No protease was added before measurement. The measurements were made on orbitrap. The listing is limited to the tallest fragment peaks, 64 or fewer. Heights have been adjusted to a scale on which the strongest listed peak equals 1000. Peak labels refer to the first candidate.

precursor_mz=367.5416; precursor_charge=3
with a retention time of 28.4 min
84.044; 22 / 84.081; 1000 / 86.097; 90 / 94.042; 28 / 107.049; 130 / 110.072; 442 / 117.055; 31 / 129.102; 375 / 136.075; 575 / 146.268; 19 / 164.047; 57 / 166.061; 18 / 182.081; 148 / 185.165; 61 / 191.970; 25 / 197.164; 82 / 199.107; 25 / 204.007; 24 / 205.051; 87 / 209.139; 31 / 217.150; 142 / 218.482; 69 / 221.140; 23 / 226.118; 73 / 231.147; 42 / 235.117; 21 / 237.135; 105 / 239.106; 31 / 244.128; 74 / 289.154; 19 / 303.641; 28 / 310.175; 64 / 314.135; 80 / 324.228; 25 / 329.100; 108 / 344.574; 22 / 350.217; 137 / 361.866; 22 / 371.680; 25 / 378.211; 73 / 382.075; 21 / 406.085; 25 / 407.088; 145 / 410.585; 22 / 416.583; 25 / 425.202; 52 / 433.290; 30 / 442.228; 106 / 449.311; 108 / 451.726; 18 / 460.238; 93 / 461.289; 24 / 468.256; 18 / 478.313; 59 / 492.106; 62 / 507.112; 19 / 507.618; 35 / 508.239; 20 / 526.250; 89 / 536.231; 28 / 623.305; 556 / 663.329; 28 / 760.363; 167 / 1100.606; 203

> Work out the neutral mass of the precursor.
1099.603 Da. Working: subtract the proton mass 1.00728 from the m/z, then multiply by 3.

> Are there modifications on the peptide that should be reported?
None.

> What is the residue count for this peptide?
Length: 9 residues.

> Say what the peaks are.
182.08 is y1 +Y | 310.18 is y2 +K | 425.20 is y3 +D | 526.25 is y4 +T | 623.31 is y5 +P | 760.36 is y6 +H | 478.31 is b4 | 508.24 is y4-18 | 303.64 is y5-17(2+) | 371.68 is y6-18(2+) | 324.23 is b3-17 | 461.29 is b4-17 | 231.15 is b4-17(2+) | 361.87 is p-17(3+) | 1100.61 is p | 314.14 is internal-PTD | 350.22 is internal-LVH | 442.23 is internal-PTDK | 84.08 is K-17 immonium | 86.10 is L/I immonium | 110.07 is H immonium | 136.08 is Y immonium

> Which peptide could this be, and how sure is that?
KLVHPTDKY
Chance of being right: 0.99

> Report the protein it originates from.
Cytoplasmic FMR1-interacting protein 1 (CYFIP1, Q7L576), residues 415 to 423.

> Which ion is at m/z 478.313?
The peak at m/z 478.313 comes from b4, that is, the first 4 residues (KLVH), charge 1+.

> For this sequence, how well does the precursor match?
With a calculated m/z of 367.5415, the error comes to +0.3 ppm.